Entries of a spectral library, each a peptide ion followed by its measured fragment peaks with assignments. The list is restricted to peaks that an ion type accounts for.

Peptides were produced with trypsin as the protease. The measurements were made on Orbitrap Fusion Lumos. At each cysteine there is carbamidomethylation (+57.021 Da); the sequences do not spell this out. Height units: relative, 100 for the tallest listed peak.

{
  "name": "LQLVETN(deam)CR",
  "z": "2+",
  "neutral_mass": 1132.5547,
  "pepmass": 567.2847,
  "mz_array": [175.119, 185.165, 213.160, 224.140, 225.124, 229.119, 242.150, 318.124, 335.151, 338.208, 341.220, 355.235, 432.167, 433.153, 450.178, 534.200, 551.226, 662.258, 680.269, 779.337, 874.413, 875.399, 892.421, 1003.448, 1020.479],
  "intensity_array": [5, 3, 2, 1, 12, 1, 50, 3, 100, 1, 1, 13, 2, 2, 9, 2, 17, 3, 28, 34, 1, 2, 62, 10, 2],
  "assignment": ["y1", "int(LV-CO)", "int(LV)", "b2-H2O", "b2-NH3", "int(VE)", "b2", "y2-NH3", "y2", "b3-NH3", "int(QLV)", "b3", "y3-H2O", "y3-NH3", "y3", "y4-NH3", "y4", "y5-H2O", "y5", "y6", "y7-H2O", "y7-NH3", "y7", "y8-NH3", "y8"]
}
Reliability: almost certain, 99%

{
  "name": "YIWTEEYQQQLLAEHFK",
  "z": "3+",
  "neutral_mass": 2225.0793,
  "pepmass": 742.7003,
  "mz_array": [249.159, 277.155, 294.181, 338.146, 360.141, 431.240, 542.269, 546.220, 560.279, 612.338, 613.311, 631.316, 744.400, 857.481, 968.507, 985.545, 1096.572, 1113.592, 1224.613, 1241.660, 1404.725],
  "intensity_array": [100, 17, 17, 20, 18, 36, 8, 8, 25, 7, 10, 62, 70, 34, 18, 23, 23, 29, 31, 15, 14],
  "assignment": ["a2", "b2", "y2", "int(AEH)", "int(TEE)", "y3", "y4-H2O", "int(WTEE)", "y4", "y10-H2O^2", "y5-H2O", "y5", "y6", "y7", "y8-NH3", "y8", "y9-NH3", "y9", "y10-NH3", "y10", "y11"]
}
Reliability: almost certain, 99%

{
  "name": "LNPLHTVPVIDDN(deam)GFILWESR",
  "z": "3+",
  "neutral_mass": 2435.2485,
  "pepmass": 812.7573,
  "mz_array": [159.091, 169.134, 175.119, 197.128, 228.134, 262.151, 391.196, 577.270, 690.349, 775.452, 803.436, 971.562, 1122.559, 1237.566, 1352.612],
  "intensity_array": [9, 10, 31, 16, 23, 29, 13, 39, 100, 17, 70, 17, 19, 33, 33],
  "assignment": ["immonium W", "int(VP-CO)", "y1", "int(VP)", "b2", "y2", "y3", "y4", "y5", "b7", "y6", "b9", "y9", "y10", "y11"]
}
Reliability: highly likely, 95%